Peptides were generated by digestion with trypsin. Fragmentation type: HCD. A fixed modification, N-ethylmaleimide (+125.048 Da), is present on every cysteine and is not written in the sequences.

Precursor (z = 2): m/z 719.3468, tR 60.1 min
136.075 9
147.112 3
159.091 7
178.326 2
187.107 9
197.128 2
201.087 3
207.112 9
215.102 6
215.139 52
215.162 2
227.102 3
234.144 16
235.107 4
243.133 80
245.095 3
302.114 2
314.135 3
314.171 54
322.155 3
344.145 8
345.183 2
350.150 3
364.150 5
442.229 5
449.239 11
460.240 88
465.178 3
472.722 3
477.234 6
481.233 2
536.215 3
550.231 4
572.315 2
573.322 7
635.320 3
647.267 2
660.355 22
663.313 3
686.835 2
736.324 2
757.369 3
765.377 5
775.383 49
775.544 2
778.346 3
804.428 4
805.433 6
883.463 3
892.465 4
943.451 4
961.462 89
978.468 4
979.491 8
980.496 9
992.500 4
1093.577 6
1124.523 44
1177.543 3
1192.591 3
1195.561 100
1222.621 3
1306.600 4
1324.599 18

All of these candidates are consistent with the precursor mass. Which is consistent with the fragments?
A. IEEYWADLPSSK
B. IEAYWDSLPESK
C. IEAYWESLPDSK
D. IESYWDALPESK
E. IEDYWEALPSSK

It is B, IEAYWDSLPESK. Matched b and y fragment ions: 5 for A, 16 for B, 12 for C, 8 for D and 5 for E.

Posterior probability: 0.99
Peak assignments:
mz,ion
147.112,y1
234.144,y2
460.240,y4
573.322,y5
660.355,y6
775.383,y7
961.462,y8
481.233,y8++
1124.523,y9
1195.561,y10
1324.599,y11
243.133,b2
314.171,b3
477.234,b4
663.313,b5
778.346,b6
442.229,y4-H2O
757.369,y7-H2O
943.451,y8-H2O
472.722,y8-NH3++
1177.543,y10-H2O
1306.600,y11-H2O
215.139,a2
449.239,a4
635.320,a5
201.087,int EA
207.112,int AY-CO
227.102,int PE
235.107,int AY
302.114,int WD
314.135,int PES
322.155,int YW-CO
350.150,int YW
364.150,int EAY
465.178,int YWD
536.215,int AYWD
550.231,int EAYW
136.075,immonium Y
159.091,immonium W